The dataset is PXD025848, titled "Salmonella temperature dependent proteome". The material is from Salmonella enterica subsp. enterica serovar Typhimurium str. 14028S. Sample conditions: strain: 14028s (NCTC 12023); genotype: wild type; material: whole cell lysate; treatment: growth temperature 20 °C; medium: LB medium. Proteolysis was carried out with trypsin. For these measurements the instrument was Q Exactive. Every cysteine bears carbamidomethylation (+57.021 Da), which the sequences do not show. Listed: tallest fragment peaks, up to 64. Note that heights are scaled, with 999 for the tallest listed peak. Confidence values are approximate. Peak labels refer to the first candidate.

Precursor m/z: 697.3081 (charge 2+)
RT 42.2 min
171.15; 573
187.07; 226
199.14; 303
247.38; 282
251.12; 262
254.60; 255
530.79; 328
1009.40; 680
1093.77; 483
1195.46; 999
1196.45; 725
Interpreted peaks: y9 1009.40; y11 +GE 1195.46; b2 +VV 199.14; a2 171.15; int GE 187.07
ID: VVGEACCGEDAVK
Probability correct: 0.60
Competing matches: other (confidence 0.40)
Observed mass: 1392.602 Da